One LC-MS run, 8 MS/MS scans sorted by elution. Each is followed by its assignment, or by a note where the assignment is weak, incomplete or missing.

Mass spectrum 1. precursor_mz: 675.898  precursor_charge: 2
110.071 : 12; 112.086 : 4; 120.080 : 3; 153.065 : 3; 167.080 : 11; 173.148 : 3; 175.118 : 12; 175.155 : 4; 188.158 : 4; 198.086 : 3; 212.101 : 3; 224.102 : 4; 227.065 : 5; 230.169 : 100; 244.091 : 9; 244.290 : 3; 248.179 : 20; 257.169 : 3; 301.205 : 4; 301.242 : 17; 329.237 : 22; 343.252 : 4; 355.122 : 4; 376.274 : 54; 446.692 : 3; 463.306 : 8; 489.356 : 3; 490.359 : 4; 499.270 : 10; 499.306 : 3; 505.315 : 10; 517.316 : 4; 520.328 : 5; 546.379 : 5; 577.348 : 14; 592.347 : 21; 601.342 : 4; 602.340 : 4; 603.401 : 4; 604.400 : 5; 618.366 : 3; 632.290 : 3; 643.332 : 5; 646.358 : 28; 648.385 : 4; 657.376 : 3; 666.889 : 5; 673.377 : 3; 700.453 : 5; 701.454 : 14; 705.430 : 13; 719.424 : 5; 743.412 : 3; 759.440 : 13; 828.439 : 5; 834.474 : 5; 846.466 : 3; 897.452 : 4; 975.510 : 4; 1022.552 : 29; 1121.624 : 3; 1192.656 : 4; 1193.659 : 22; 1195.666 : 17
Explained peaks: 230.17 cleaved tag; 376.27 y1; 1022.55 y7; 646.36 b4; 329.24 b1; 592.35 y3; 301.24 a1; 705.43 y4; 759.44 b5; 505.32 y2; 666.89 precursor-H2O²⁺; 834.47 y5; 517.32 b3; 975.51 b7; 846.47 b6; 618.37 a4; 499.31 b3-H2O
Top hit: [TMT6plex]-VSTEISEK[TMT6plex]
Conf.: high
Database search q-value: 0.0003

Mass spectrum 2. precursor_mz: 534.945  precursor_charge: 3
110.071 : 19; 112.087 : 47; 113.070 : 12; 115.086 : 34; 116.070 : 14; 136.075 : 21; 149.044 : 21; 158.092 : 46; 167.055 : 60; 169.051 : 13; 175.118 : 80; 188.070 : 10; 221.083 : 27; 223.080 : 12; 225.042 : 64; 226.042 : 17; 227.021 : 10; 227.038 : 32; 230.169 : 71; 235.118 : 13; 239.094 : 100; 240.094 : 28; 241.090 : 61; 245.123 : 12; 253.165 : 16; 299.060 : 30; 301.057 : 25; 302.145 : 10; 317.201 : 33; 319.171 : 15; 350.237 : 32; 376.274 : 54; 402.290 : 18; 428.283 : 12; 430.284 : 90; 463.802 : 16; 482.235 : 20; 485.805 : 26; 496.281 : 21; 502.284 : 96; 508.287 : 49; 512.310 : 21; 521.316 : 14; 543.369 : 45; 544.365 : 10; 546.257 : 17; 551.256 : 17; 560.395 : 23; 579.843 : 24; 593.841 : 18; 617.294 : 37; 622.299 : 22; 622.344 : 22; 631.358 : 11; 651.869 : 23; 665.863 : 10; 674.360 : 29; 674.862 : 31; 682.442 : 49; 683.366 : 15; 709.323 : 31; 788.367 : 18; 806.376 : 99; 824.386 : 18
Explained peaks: 806.38 y8-H3PO4; 502.28 precursor-H3PO4³⁺; 430.28 b2; 175.12 y1; 230.17 cleaved tag; 682.44 b4-NH3; 112.09 imm R-NH3; 158.09 y1-NH3; 543.37 b3; 317.20 b1; 350.24 b4²⁺; 709.32 y7-H3PO4; 512.31 b8-H3PO4²⁺; 136.08 imm Y; 482.24 y4; 402.29 a2; 593.84 b9-H3PO4²⁺; 551.26 y5-H3PO4; 319.17 y3; 245.12 y2-NH3; 665.86 b11-H3PO4²⁺; 302.15 y3-NH3
Top hit: [TMT6plex]-SLLRPSAS[Phospho]YGSR
Conf.: high

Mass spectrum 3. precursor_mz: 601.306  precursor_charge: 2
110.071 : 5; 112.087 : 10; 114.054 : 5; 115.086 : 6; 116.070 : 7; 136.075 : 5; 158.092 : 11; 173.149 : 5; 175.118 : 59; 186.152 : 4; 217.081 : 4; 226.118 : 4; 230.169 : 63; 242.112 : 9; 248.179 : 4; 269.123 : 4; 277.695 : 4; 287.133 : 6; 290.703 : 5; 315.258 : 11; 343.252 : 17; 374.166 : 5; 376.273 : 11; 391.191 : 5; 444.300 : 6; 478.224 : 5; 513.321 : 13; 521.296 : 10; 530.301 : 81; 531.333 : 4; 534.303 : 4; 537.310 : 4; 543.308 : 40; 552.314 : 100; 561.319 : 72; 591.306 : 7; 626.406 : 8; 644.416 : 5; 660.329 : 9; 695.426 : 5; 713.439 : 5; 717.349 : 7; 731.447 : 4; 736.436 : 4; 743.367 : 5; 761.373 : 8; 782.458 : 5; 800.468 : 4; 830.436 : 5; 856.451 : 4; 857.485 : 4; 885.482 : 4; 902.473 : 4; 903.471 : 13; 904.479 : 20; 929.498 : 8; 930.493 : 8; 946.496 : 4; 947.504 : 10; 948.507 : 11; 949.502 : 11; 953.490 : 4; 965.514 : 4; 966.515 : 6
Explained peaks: 552.31 precursor-H3PO4²⁺; 230.17 cleaved tag; 175.12 y1; 343.25 b1; 513.32 b3-H3PO4; 315.26 a1; 158.09 y1-NH3; 112.09 imm R-NH3; 660.33 y6-H3PO4; 626.41 b4-H3PO4; 761.37 y7-H3PO4; 591.31 y5; 444.30 b2; 287.13 y2-NH3; 391.19 y3; 374.17 y3-NH3; 478.22 y4; 713.44 b5-H3PO4; 800.47 b6-H3PO4
Top hit: [TMT6plex]-LTS[Phospho]LSSER
Conf.: fairly high

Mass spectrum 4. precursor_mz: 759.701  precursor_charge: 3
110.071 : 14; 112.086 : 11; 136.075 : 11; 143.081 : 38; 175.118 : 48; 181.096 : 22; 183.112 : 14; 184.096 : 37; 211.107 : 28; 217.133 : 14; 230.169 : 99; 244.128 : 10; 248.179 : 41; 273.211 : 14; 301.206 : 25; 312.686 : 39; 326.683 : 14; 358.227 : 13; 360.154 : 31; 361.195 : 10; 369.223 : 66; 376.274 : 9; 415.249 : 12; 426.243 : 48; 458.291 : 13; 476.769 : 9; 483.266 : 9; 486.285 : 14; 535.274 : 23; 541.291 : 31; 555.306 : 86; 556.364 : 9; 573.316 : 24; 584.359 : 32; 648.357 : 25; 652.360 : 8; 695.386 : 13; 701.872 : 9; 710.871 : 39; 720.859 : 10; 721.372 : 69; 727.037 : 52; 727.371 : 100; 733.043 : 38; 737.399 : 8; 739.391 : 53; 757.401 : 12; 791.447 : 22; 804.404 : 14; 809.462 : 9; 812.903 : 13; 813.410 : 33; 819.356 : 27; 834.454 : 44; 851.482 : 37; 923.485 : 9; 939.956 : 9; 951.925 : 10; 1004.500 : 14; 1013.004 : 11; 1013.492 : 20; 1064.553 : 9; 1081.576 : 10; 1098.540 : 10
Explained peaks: 727.37 precursor-H3PO4³⁺ isotope; 230.17 cleaved tag; 555.31 b5-H3PO4; 369.22 y3; 739.39 b7-H3PO4; 727.04 precursor-H3PO4³⁺; 426.24 y8²⁺; 175.12 y1; 834.45 y8-NH3; 851.48 y8; 360.15 int PFD; 541.29 y10²⁺; 819.36 b7-H2O; 301.21 b1; 486.29 b4; 273.21 a1; 358.23 b2; 458.29 a4; 812.90 y15²⁺; 415.25 b3; 112.09 imm R-NH3; 1081.58 y10; 1098.54 b10-H3PO4; 951.93 y18-NH3²⁺; 720.86 y13²⁺; 476.77 y9²⁺; 1064.55 y10-NH3; 939.96 y19-H3PO4²⁺; 483.27 int PASAR; 652.36 b6-H3PO4; 737.40 y7-NH3
Top hit: [TMT6plex]-AGGAS[Phospho]PSPFDETPASARPPR
Conf.: fairly high
Alternatives: [TMT6plex]-AGGASPS[Phospho]PFDETPASARPPR (very low)
These differ only in where the modification sits.
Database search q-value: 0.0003

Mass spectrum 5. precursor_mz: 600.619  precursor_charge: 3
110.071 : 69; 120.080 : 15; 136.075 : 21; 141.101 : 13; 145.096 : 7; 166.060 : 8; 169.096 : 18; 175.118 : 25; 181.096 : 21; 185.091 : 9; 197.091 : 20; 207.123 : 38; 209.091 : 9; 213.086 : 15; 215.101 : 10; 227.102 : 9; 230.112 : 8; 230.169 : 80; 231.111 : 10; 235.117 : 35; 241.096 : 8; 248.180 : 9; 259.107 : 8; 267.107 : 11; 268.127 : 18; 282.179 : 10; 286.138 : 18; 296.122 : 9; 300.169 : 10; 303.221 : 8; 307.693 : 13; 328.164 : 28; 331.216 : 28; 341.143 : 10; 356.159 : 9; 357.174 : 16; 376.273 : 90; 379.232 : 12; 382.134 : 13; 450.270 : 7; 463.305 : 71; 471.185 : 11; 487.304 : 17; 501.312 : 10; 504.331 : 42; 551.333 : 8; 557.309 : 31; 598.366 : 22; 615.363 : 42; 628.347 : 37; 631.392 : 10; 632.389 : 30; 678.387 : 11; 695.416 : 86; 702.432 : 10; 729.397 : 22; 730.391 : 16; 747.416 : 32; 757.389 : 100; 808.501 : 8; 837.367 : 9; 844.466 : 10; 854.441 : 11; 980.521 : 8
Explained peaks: 376.27 y1; 230.17 cleaved tag; 463.31 y2; 110.07 imm H; 136.08 imm Y; 197.09 b2-H2O; 268.13 b3-H2O; 286.14 b3; 357.17 b4; 382.13 int HED; 702.43 y5-H3PO4; 215.10 b2; 631.39 y4-H3PO4; 837.37 b8; 980.52 y7-H3PO4
Top hit: [Acetyl]-ATAAVHEDYAS[Phospho]VSK[TMT6plex]
Conf.: high
Probable co-eluting peptide: [TMT6plex]-TPEAEPHLPPALAAR [z=3] - 175.12 y1; 501.31 y5; 557.31 b3; 598.37 y6; 628.35 b4; 695.42 y7; 757.39 b5; 808.50 y8; 854.44 b6

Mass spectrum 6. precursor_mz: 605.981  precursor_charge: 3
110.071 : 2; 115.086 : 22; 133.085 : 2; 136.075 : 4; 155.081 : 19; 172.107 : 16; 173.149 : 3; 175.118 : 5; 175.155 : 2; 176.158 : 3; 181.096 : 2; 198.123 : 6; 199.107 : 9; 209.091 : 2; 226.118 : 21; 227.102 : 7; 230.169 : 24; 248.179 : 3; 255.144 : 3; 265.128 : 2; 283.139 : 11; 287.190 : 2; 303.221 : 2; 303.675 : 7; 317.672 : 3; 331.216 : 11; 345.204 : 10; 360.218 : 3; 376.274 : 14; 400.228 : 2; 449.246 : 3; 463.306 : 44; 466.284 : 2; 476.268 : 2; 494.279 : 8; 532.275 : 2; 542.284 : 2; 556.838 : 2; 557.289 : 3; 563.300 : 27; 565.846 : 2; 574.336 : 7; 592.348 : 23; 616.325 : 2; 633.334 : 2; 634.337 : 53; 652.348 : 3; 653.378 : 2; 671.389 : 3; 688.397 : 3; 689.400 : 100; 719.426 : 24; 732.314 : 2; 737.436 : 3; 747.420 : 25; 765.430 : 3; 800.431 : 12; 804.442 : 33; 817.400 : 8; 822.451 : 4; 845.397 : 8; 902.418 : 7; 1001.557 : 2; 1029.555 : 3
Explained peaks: 689.40 y4; 634.34 b4-H3PO4; 463.31 y2; 804.44 b6-H3PO4; 563.30 b3-H3PO4; 747.42 b5-H3PO4; 230.17 cleaved tag; 592.35 y3; 226.12 int PQ; 155.08 int GP; 376.27 y1; 800.43 y5-NH3; 283.14 int GPQ; 331.22 b1; 345.20 y4²⁺; 199.11 int PE-CO; 845.40 b5; 817.40 a5; 494.28 b2; 902.42 b6; 574.34 y3-H2O; 227.10 int PE; 198.12 int PQ-CO; 136.08 imm Y; 671.39 y4-H2O; 1029.56 b8-H3PO4; 449.25 y6-NH3²⁺; 400.23 y5-H2O²⁺; 466.28 a2; 303.22 a1; 732.31 b4; 209.09 int PE-H2O; 476.27 b2-H2O
Top hit: [TMT6plex]-TYS[Phospho]AIGPQPESK[TMT6plex]
Conf.: high
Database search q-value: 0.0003

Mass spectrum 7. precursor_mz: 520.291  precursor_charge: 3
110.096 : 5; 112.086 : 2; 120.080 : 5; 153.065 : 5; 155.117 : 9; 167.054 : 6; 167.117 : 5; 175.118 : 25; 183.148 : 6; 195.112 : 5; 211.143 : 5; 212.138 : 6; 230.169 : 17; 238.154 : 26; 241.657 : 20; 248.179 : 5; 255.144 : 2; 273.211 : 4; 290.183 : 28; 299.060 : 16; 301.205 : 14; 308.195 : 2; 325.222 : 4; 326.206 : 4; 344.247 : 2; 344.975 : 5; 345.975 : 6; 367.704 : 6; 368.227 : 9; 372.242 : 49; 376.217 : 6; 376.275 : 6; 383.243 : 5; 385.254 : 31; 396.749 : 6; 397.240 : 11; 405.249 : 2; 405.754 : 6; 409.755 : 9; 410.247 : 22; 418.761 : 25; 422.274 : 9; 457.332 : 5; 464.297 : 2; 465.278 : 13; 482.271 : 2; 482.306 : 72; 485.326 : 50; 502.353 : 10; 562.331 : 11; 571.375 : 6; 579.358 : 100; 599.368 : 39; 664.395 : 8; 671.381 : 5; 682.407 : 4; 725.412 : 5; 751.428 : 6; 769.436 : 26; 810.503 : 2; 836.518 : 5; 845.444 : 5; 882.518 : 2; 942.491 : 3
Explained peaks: 579.36 y5; 482.31 y4; 485.33 b3; 372.24 b2; 599.37 b4; 385.25 y3; 290.18 y5²⁺; 769.44 b6-H3PO4; 175.12 y1; 241.66 y4²⁺; 230.17 cleaved tag; 301.21 b1; 465.28 y4-NH3; 562.33 y5-NH3; 368.23 y3-NH3; 571.38 a4; 183.15 int LP-CO; 195.11 int PP; 211.14 int LP; 457.33 a3; 167.12 int PP-CO; 273.21 a1; 682.41 b5-H2O; 112.09 imm R-NH3; 405.25 int LPPP; 882.52 b7-H3PO4; 344.25 a2; 464.30 y4-H2O; 308.20 int LPP
Top hit: [TMT6plex]-AALNTS[Phospho]LPPPIR
Conf.: low
Alternatives: [TMT6plex]-AALNT[Phospho]SLPPPIR (very low)
These differ only in where the modification sits.

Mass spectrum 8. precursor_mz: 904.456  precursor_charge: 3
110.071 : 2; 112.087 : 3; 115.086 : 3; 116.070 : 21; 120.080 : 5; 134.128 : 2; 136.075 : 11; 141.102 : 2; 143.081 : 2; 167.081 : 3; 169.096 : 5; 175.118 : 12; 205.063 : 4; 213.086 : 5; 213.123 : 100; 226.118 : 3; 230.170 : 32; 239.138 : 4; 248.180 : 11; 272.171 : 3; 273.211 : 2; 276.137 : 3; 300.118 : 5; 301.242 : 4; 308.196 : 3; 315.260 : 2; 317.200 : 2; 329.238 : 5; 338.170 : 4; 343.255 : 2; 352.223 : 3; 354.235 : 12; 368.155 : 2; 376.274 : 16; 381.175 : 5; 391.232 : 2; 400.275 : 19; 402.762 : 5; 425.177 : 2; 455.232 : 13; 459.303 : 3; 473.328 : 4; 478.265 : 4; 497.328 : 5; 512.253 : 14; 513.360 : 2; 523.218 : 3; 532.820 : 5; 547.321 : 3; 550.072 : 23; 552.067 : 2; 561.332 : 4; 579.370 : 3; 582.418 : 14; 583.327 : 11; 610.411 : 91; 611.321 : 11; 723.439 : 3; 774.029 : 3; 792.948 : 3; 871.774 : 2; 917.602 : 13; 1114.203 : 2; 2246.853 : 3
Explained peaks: 213.12 y2; 610.41 b4; 230.17 cleaved tag; 116.07 y1; 400.28 b2; 512.25 int PPLM[Oxidation]G; 582.42 a4; 455.23 int PPLM[Oxidation]; 917.60 b7; 611.32 int PPLM[Oxidation]GV; 300.12 int PDS; 213.09 int PD; 169.10 int AP; 497.33 b3; 329.24 b1; 381.18 int PAPD; 205.06 int M[Oxidation]G; 301.24 a1; 308.20 int PLP; 141.10 int AP-CO
Top hit: [TMT6plex]-VAPLPPLM[Oxidation]GVLSAPAPDSSTAGGS[Phospho]PP
Conf.: very low
Alternatives: [TMT6plex]-VAPLPPLM[Oxidation]GVLSAPAPDS[Phospho]STAGGSPP (very low); [TMT6plex]-VAPLPPLM[Oxidation]GVLSAPAPDSS[Phospho]TAGGSPP (very low); [TMT6plex]-VAPLPPLM[Oxidation]GVLS[Phospho]APAPDSSTAGGSPP (very low)
These differ only in where the modification sits.

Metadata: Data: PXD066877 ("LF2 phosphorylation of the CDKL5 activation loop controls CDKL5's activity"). Species sampled: Chlamydomonas reinhardtii. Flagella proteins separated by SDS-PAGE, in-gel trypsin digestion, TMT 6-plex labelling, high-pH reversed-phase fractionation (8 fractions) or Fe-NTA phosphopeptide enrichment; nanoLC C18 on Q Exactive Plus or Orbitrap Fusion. The sample: method: TMT 6-plex, Q Exactive Plus. The peptides result from digestion with trypsin. Dissociation method: HCD.